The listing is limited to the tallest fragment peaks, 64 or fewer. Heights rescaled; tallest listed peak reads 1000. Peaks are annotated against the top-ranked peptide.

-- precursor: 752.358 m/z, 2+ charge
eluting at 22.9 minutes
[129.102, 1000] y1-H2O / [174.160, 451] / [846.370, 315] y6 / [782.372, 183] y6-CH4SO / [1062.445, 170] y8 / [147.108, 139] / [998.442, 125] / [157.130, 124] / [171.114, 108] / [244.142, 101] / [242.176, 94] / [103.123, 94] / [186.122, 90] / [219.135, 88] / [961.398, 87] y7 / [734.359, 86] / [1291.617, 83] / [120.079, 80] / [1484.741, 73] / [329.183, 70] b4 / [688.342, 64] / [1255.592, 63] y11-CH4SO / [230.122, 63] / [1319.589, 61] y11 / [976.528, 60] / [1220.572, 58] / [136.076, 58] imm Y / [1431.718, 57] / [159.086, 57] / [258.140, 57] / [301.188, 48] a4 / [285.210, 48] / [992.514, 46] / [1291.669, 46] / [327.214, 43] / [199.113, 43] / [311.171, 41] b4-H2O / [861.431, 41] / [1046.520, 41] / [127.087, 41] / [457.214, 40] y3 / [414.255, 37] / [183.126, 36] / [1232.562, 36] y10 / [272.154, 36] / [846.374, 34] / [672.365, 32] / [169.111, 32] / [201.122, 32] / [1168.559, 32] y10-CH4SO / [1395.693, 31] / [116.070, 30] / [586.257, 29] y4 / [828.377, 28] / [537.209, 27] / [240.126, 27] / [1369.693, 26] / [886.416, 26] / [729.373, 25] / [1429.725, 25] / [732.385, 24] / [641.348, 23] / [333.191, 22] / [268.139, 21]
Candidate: IASGITDPYEM[+15.9949]YK
Match confidence: 99%
Elemental formula: C67H102N14O23S
Calculated monoisotopic mass: 1502.6963 Da
Matched intensity: 42%
Measured neutral mass: 1502.701 Da
Stretches of unproven order: I1-A2, P8-Y9, M11-K13

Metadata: Digestion enzyme: trypsin.